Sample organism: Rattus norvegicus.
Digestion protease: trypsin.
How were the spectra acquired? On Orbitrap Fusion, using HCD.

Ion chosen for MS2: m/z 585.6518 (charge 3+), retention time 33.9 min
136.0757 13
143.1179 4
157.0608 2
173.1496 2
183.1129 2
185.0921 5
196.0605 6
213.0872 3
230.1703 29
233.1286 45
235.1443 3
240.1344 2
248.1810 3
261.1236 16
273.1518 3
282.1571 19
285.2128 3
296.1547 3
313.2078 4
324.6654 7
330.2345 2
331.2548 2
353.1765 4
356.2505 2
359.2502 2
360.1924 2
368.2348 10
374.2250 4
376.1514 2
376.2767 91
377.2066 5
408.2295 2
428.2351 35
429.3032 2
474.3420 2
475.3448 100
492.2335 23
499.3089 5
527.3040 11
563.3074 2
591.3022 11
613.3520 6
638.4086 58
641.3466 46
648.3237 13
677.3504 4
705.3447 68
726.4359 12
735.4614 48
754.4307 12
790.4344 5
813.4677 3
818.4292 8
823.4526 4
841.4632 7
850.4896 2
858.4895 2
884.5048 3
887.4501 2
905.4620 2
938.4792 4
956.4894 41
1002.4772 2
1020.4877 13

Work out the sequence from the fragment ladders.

The 3+ precursor ion, m/z 585.6518, has neutral mass 1753.934 Da.

From a start of water plus a proton (19.018), the y ions read from the C-terminal end:
y1 376.2767: +357.2589 = K(+229.16)
y2 475.3448: +99.0681 = V
y3 638.4086: +163.0638 = Y
y4 735.4614: +97.0528 = P
y5 850.4896: +115.0282 = D
Final y -> MH+: 904.45 = a stretch of undetermined residues

b series (read from the N-terminus; start 1.007, a proton):
b1 377.2066: +376.1993 = M(+15.99) with the terminal +229.16
b2 492.2335: +115.0269 = D
b3 591.3022: +99.0687 = V
b4 648.3237: +57.0215 = G
b5 705.3447: +57.0210 = G
b6 818.4292: +113.0845 = L/I
b7 905.4620: +87.0328 = S
b8 1020.4877: +115.0257 = D

The matched peptide reads (tmt)-M(ox)DVGGLSDPYVK(tmt) and has a calculated mass of 1753.933 Da. The mass differences alone cannot distinguish L from I.

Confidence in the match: near certain, 99%
Peak assignments:
  475.3448 y2
  376.2767 y1
  705.3447 b5
  638.4086 y3
  735.4614 y4
  641.3466 b5-CH4SO
  233.1286 int PY-CO
  956.4894 b8-CH4SO
  428.2351 b2-CH4SO
  230.1703 tag ion
  492.2335 b2
  261.1236 int PY
  1020.4877 b8
  136.0757 Y immonium
  648.3237 b4
  754.4307 b6-CH4SO
  591.3022 b3
  527.3040 b3-CH4SO
  368.2348 y4^2+
  818.4292 b6
  841.4632 b7-CH4SO
  377.2066 b1
  790.4344 a6
  185.0921 int DP-CO
  677.3504 a5
  213.0872 int DP
  376.1514 int DPY
  905.4620 b7
  850.4896 y5
  359.2502 y1-NH3
  887.4501 b7-H2O
  563.3074 a3
  360.1924 int PYV
  1002.4772 b8-H2O